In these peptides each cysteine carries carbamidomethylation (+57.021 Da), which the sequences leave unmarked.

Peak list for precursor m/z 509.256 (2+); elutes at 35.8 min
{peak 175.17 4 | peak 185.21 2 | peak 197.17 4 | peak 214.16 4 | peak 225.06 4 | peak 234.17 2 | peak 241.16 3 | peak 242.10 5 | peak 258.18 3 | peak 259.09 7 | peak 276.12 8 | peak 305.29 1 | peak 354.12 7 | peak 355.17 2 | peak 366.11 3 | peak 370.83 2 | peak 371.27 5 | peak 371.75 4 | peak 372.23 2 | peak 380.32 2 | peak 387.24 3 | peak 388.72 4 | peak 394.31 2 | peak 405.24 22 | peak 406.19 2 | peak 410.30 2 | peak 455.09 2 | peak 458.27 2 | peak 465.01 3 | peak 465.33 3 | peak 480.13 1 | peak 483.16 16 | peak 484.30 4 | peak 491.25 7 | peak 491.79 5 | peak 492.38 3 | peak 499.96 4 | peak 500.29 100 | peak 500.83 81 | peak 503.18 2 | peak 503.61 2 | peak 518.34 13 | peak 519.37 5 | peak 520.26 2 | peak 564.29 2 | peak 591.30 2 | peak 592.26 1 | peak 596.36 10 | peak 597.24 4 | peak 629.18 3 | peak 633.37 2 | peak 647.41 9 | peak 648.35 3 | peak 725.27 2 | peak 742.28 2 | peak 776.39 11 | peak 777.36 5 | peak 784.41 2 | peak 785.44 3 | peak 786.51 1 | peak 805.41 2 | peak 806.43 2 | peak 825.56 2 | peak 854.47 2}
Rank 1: QIEELEEK (confidence 99%)
PTMs: none
Molecular formula: C43H72N10O18
Calculated monoisotopic mass: 1016.5026 Da
Matched intensity: 35%
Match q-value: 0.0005
Taxon: Prymnesium parvum
Observed mass: 1016.497 Da
Explained peaks:
{peak 175.17 4 ? | peak 185.21 2 ? | peak 197.17 4 ? | peak 214.16 4 a2 | peak 225.06 4 b2-NH3 | peak 234.17 2 ? | peak 241.16 3 ? | peak 242.10 5 b2 | peak 258.18 3 y2-H2O | peak 259.09 7 ? | peak 276.12 8 y2 | peak 305.29 1 ? | peak 354.12 7 b3-NH3 | peak 355.17 2 b3-NH3+i | peak 366.11 3 ? | peak 370.83 2 ? | peak 371.27 5 b3 | peak 371.75 4 ? | peak 372.23 2 ? | peak 380.32 2 ? | peak 387.24 3 y3-H2O | peak 388.72 4 y6²⁺ | peak 394.31 2 ? | peak 405.24 22 y3 | peak 406.19 2 y3+i | peak 410.30 2 ? | peak 455.09 2 ? | peak 458.27 2 ? | peak 465.01 3 ? | peak 465.33 3 ? | peak 480.13 1 ? | peak 483.16 16 b4-NH3 | peak 484.30 4 b4-NH3+i | peak 491.25 7 ? | peak 491.79 5 ? | peak 492.38 3 ? | peak 499.96 4 ? | peak 500.29 100 ? | peak 500.83 81 ? | peak 503.18 2 ? | peak 503.61 2 ? | peak 518.34 13 y4 | peak 519.37 5 y4+i | peak 520.26 2 ? | peak 564.29 2 ? | peak 591.30 2 ? | peak 592.26 1 ? | peak 596.36 10 b5-NH3 | peak 597.24 4 b5-NH3+i | peak 629.18 3 ? | peak 633.37 2 ? | peak 647.41 9 y5 | peak 648.35 3 y5+i | peak 725.27 2 b6-NH3 | peak 742.28 2 ? | peak 776.39 11 y6 | peak 777.36 5 y6+i | peak 784.41 2 ? | peak 785.44 3 ? | peak 786.51 1 ? | peak 805.41 2 ? | peak 806.43 2 ? | peak 825.56 2 ? | peak 854.47 2 b7-NH3}

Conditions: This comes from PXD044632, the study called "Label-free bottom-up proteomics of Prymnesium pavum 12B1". organism=Prymnesium parvum. Recorded for this sample: strain: 12B1; material: lyophilized cell pellet; extract: tryptic peptides (urea/SDS lysate). The protein sample was treated with trypsin for digestion. How were the spectra acquired? On Orbitrap Fusion, using CID. Low-resolution MS/MS; allow 0.5 m/z on fragment masses.